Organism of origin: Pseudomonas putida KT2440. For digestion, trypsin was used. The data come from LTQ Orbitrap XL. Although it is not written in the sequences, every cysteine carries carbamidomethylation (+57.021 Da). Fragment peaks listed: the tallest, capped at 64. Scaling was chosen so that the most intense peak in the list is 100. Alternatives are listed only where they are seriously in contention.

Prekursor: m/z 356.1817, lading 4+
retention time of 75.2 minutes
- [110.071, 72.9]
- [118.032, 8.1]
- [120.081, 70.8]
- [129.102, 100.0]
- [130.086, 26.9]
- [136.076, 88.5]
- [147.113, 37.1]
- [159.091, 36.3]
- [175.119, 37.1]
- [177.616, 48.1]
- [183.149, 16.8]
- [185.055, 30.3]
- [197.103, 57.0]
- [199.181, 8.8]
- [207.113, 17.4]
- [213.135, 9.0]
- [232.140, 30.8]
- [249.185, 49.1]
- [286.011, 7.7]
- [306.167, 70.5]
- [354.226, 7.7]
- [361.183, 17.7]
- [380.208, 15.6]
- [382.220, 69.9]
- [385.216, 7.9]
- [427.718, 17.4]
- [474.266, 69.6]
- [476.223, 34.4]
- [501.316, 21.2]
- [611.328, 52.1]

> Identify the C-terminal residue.
R = arginine.

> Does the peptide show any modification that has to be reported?
No, none to report.

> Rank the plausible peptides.
1) GRPAADGWHLEGR (99%)

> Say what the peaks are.
- 175.119: y1 +R
- 232.140: y2 +G
- 361.183: y3 +E
- 474.266: y4 +L
- 611.328: y5 +H
- 306.167: y5²⁺
- 427.718: y7²⁺ +GW
- 382.220: b4
- 476.223: y8-H2O²⁺
- 197.103: b2-NH3
- 354.226: a4
- 110.071: imm(H)
- 159.091: imm(W)

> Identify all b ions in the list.
b4.

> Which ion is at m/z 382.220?
The signal at m/z 382.220 is annotated b4: the first 4 residues (GRPA), charge 1+.

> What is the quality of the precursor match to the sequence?
Calc. m/z 356.1813, error +1.2 ppm.